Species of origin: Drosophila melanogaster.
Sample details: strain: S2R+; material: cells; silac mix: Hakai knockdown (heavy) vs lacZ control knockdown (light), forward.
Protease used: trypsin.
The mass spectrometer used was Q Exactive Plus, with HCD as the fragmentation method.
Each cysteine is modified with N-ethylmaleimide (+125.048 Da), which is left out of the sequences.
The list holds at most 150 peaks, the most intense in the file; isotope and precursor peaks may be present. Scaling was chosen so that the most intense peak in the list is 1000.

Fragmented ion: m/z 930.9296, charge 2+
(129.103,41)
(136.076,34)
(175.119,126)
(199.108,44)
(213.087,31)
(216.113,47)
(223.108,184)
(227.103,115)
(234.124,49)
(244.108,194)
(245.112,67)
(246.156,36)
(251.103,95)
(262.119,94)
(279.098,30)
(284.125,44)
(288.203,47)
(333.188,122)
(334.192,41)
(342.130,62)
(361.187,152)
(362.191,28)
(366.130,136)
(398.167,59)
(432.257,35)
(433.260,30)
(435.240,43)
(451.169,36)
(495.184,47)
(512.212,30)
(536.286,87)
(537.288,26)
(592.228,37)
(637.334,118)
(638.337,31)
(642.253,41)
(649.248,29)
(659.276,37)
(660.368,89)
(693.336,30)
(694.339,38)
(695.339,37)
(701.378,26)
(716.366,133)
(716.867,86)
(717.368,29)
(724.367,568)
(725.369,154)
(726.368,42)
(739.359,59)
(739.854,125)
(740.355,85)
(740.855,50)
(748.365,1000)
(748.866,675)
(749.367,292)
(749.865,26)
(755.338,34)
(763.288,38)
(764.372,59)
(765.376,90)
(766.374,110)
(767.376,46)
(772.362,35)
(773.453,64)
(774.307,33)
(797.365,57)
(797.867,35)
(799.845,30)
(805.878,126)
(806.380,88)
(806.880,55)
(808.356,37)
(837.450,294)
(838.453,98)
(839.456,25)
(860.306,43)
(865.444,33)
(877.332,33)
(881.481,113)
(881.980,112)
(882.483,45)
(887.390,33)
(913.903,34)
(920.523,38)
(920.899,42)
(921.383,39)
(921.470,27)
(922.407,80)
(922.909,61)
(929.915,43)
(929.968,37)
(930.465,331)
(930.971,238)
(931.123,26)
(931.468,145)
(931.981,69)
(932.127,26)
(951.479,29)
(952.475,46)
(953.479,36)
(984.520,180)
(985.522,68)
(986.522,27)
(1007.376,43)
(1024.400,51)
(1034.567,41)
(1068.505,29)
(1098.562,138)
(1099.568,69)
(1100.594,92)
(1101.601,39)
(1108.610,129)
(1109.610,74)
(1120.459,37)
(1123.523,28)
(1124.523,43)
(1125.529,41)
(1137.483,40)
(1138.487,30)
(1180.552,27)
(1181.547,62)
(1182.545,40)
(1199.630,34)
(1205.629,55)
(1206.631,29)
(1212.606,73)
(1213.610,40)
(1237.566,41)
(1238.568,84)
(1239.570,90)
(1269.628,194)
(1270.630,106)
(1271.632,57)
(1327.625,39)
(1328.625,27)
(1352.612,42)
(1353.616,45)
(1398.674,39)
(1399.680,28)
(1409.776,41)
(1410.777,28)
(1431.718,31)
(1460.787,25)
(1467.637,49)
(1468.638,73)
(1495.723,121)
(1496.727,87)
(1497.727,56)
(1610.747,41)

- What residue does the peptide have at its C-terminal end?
  R = arginine.

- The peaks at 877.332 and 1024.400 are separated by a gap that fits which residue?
  The peaks are 147.068 apart, matching phenylalanine (F) with residue mass 147.068.

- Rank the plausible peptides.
  SYDPEGNNFISTTM[Oxidation]LR 99%

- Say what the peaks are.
  y_13++ 748.365, y_13++ iso1 748.866, y_6+ 724.367, y_7+ 837.450, y_13++ iso2 749.367, y_11+ 1269.628, a_2+ 223.108, y_8+ 984.520, y_6+ iso1 725.369, y_9+ 1098.562, b_3+ 366.130, y_13-CH4SO++ 716.366, y_1+ 175.119, y_14++ 805.878, y_13-NH3++ 739.854, y_13+ 1495.723, y_5+ 637.334, int(PE) 227.103, y_11+ iso1 1270.630, y_7+ iso1 838.453, b_2+ 251.103, int(NF) 262.119, y_6-CH4SO+ 660.368, y_14++ iso1 806.380, y_4+ 536.286, y_13+ iso1 1496.727, y_13-CH4SO++ iso1 716.867, y_13-NH3++ iso1 740.355, precursor-NH3++ 922.407, y_10+ 1212.606, y_9+ iso1 1099.568, y_8+ iso1 985.522, y_7-CH4SO+ 773.453, int(DPE) 342.130, precursor-NH3++ iso1 922.909, int(PEGN) 398.167, y_13-H2O++ 739.359, y_11+ iso2 1271.632, y_14-NH3++ 797.365, y_13+ iso2 1497.727, y_11-CH4SO+ 1205.629, y_14++ iso2 806.880, b_9+ 1024.400, y_13-NH3++ iso2 740.855, int(NF-CO) 234.124, y_2+ 288.203, int(PEG) 284.125, int(PE-CO) 199.108, b_8-NH3+ 860.306, y_3+ 435.240, b_9-NH3+ 1007.376, y_6+ iso2 726.368, y_14+ 1610.747, y_9-CH4SO+ 1034.567, b_10+ 1137.483, y_10+ iso1 1213.610, y_12+ 1398.674, b_7+ 763.288, y_8-CH4SO+ 920.523, int(PEGNNF) 659.276, b_5+ 592.228, b_10-NH3+ 1120.459, y_14-NH3++ iso1 797.867, imm Y 136.076, b_8+ 877.332, y_13-CH4SO+ 1431.718, y_5+ iso1 638.337, int(DP) 213.087, int(YD) 279.098, b_10+ iso1 1138.487, int(PEGNN) 512.212, b_6+ 649.248, y_13-CH4SO++ iso2 717.368, y_11-CH4SO+ iso1 1206.631, y_12+ iso1 1399.680, y_8+ iso2 986.522, y_13++ iso3 749.865, y_4+ iso1 537.288, y_7+ iso2 839.456

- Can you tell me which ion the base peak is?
  For m/z 748.365, the assignment is y_13++: the last 13 residues (PEGNNFISTTMLR), charge 2+.

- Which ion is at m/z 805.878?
  Ion: y_14++. m/z: 805.878. Corresponds to the last 14 residues (DPEGNNFISTTMLR), charge 2+.

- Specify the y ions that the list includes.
  y1, y2, y3, y4, y5, y6, y7, y8, y9, y10, y11, y12, y13 and y14.